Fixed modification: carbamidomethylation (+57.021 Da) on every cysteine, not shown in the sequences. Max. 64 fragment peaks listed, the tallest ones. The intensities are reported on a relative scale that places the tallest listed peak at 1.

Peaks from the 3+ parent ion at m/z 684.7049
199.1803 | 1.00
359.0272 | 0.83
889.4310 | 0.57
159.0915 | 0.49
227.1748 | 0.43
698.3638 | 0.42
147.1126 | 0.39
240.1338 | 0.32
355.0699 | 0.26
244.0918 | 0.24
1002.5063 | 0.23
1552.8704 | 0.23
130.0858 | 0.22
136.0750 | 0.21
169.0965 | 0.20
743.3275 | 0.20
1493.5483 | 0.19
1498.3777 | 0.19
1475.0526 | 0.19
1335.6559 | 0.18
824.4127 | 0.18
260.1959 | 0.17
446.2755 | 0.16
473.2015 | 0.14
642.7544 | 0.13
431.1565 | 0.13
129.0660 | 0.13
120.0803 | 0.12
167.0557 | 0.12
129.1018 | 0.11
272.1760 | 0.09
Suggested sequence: IIIDGADPAALLAQDEWIK (prob. 90%)
Formula: C94H150N22O29
Calculated mass: 2051.0939 Da
Mass error: -0.5 ppm
Bonds covered: 6 of 18
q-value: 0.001
Source protein: Aspartyl/glutamyl-tRNA(Asn/Gln) amidotransferase, B subunit (HMPREF9195_00576, A0AA87NNK9)
Neutral mass: 2051.093 Da
Annotation: 147.1126 is y1 | 260.1959 is y2 | 446.2755 is y3 | 889.4310 is y7 | 227.1748 is b2 | 698.3638 is b7 | 129.1018 is y1-H2O | 130.0858 is y1-NH3 | 199.1803 is a2 | 129.0660 is internal GA | 169.0965 is internal PA | 240.1338 is internal PAA | 244.0918 is internal QD | 431.1565 is internal DEW | 159.0915 is imm. W

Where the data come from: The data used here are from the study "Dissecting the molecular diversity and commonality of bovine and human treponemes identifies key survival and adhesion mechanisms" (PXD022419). Digestion of the proteins employed trypsin. Spectrometer: Q Exactive.